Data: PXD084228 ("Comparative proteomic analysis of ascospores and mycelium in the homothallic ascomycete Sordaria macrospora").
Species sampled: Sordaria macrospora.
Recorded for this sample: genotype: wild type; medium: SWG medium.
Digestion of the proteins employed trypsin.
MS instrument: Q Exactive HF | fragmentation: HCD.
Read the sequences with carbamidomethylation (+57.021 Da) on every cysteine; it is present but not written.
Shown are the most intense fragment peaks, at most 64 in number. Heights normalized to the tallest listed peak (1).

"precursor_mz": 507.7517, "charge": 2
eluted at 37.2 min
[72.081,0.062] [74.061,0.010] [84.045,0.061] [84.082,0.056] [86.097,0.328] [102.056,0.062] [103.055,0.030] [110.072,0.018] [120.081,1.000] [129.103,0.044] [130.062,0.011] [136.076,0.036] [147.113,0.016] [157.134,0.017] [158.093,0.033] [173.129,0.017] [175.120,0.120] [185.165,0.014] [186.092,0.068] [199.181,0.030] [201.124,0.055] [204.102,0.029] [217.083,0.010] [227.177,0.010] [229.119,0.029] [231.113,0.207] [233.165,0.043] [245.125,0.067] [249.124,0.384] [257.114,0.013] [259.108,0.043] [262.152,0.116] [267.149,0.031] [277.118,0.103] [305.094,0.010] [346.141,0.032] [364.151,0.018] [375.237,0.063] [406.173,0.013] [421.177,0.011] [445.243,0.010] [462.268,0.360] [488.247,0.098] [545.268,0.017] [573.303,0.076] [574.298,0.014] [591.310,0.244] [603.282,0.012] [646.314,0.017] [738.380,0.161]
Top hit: EFFESLSR [99%]
Theoretical neutral mass: 1013.4818 Da
Error: +6.9 ppm
Bond coverage: 6 of 7
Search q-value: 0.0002
Protein match: Dynein light intermediate chain (SMACR_06004, A0A8S8ZEQ0)
Observed mass: 1013.489 Da
Residues the ladder does not order: E1-F2
Explained peaks: imm E-18 (84.045) | imm L/I (86.097) | a1 (102.056) | imm F (120.081) | y1-17 (158.093) | internal-SL-28 (173.129) | y1 (175.120) | internal-SL (201.124) | internal-ES (217.083) | y2-17 (245.125) | a2 (249.124) | b2-18 (259.108) | y2 (262.152) | b2 (277.118) | internal-FES-18 (346.141) | internal-FES (364.151) | y3 (375.237) | b3-18 (406.173) | y4-17 (445.243) | y4 (462.268) | y5-18 (573.303) | y5 (591.310) | y6 (738.380)